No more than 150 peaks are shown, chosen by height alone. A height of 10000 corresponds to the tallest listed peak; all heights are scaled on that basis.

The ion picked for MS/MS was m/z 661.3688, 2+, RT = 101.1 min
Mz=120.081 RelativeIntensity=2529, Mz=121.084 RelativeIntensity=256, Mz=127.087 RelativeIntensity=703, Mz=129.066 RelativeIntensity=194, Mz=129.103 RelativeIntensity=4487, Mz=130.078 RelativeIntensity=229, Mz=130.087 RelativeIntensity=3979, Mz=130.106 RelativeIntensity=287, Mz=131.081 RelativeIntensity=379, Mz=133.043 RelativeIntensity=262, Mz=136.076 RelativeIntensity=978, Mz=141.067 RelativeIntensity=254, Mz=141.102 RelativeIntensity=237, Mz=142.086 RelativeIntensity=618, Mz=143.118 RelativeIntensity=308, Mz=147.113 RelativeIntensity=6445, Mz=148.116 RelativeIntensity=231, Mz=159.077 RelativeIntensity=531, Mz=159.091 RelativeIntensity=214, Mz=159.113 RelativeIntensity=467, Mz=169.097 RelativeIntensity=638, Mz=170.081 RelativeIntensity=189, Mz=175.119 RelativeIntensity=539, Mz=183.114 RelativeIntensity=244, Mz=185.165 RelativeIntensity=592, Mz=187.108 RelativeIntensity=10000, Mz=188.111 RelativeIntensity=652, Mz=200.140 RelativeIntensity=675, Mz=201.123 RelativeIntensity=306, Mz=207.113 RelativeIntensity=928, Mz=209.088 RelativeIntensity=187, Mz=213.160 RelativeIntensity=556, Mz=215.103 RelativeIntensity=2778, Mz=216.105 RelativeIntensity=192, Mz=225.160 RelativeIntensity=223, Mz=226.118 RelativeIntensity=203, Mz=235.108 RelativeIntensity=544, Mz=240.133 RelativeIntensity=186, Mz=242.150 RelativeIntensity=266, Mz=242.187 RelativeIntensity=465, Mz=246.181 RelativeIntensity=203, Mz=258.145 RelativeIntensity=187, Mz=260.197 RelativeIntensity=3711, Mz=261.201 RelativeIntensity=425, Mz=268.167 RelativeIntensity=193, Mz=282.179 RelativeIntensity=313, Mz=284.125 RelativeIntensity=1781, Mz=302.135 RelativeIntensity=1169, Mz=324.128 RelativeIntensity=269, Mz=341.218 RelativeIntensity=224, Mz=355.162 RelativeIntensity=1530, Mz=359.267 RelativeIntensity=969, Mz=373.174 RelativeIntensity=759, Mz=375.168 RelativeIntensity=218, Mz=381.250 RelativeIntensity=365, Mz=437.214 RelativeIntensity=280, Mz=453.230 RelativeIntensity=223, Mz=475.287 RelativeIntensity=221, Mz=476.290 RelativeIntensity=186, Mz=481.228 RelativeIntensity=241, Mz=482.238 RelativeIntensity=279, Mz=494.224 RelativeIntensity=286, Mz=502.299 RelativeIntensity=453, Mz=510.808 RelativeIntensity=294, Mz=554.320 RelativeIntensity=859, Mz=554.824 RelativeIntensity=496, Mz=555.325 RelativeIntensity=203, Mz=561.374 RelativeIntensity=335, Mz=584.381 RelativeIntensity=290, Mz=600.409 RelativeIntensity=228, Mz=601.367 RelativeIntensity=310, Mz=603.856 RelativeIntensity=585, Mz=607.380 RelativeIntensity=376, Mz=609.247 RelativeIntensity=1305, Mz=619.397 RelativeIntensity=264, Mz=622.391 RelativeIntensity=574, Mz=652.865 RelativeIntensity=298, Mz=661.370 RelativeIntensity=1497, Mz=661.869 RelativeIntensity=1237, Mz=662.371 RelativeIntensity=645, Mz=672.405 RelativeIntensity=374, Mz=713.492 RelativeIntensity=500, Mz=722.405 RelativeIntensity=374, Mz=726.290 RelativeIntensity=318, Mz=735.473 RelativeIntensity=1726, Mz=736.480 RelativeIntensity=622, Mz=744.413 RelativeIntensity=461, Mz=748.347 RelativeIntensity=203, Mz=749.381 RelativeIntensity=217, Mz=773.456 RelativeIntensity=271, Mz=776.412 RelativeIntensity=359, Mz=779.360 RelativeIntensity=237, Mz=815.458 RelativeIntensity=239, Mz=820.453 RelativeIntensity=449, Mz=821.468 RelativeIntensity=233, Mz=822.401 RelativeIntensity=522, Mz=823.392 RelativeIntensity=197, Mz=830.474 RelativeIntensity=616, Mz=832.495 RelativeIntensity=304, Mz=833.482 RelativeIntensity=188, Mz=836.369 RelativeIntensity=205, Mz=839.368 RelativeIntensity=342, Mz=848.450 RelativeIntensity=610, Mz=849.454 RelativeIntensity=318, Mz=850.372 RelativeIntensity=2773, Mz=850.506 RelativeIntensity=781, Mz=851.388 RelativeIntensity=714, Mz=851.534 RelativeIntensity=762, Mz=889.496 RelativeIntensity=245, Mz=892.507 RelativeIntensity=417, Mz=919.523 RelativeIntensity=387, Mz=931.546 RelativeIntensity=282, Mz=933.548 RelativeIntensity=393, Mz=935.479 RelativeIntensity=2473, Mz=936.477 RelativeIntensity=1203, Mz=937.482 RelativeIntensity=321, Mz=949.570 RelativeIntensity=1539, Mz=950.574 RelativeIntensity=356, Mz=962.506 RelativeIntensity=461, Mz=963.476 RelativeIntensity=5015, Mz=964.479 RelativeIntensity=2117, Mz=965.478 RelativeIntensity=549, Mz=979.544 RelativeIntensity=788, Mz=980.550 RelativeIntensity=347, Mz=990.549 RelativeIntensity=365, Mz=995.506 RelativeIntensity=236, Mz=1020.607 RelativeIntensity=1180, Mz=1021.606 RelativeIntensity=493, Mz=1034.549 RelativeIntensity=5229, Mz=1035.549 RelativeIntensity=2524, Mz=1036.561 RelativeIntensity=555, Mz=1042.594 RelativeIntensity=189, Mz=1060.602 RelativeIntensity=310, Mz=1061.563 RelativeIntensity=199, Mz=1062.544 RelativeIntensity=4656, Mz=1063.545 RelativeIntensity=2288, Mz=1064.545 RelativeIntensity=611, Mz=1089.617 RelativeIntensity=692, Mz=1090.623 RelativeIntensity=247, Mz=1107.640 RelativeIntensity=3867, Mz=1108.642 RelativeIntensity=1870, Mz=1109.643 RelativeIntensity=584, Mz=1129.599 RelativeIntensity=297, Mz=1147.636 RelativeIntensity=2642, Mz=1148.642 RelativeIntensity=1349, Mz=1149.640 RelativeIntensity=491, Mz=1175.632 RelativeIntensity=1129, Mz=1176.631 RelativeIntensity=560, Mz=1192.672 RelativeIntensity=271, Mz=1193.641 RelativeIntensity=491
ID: DVSAVDLGAIVIK with a sodium ion in place of a proton (+21.982 Da); the site is not settled, 90%
Measured neutral mass: 1320.723 Da
Peak identities: 147.11 = y1, 260.20 = y2, 359.27 = y3, 600.41 = y6, 713.49 = y7, 850.51 = y8, 949.57 = y9, 475.29 = y9++, 1020.61 = y10, 510.81 = y10++, 1107.64 = y11, 554.32 = y11++, 603.86 = y12++, 215.10 = b2, 302.14 = b3, 373.17 = b4, 609.25 = b6, 779.36 = b8, 963.48 = b10, 1062.54 = b11, 1175.63 = b12, 129.10 = y1-H2O, 130.09 = y1-NH3, 242.19 = y2-H2O, 832.50 = y8-H2O, 833.48 = y8-NH3, 502.30 = y10-NH3++, 284.13 = b3-H2O, 355.16 = b4-H2O, 187.11 = a2, 935.48 = a10, 1034.55 = a11, 1147.64 = a12, 661.37 = precursor++, 129.07 = internal-GA, 131.08 = internal-SA-CO, 141.07 = internal-SA-H2O, 159.08 = internal-SA, 185.17 = internal-IV-CO, 213.16 = internal-IV, 240.13 = internal-VSA-H2O, 242.15 = internal-LGA, 258.15 = internal-VSA, 341.22 = internal-GAIV, 130.11 = y1-H2O isotope, 148.12 = y1 isotope, 188.11 = a2 isotope, 216.11 = b2 isotope, 261.20 = y2 isotope, 554.82 = y11++ isotope, 555.33 = y11++ 2nd isotope, 661.87 = precursor++ isotope, 662.37 = precursor++ 2nd isotope, 936.48 = a10 isotope, 937.48 = a10 2nd isotope, 950.57 = y9 isotope, 964.48 = b10 isotope, 965.48 = b10 2nd isotope, 1021.61 = y10 isotope, 1035.55 = a11 isotope, 1036.56 = a11 2nd isotope, 1063.55 = b11 isotope, 1064.55 = b11 2nd isotope, 1108.64 = y11 isotope, 1109.64 = y11 2nd isotope, 1148.64 = a12 isotope, 1149.64 = a12 2nd isotope, 1176.63 = b12 isotope

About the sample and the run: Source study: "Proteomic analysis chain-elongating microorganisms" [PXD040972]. Sample conditions: organism: Clostridium kluyveri-dominated enrichment culture; material: cell pellet; medium: mineral medium. The digestion used trypsin. Mass spectrometer Q Exactive, fragmentation HCD.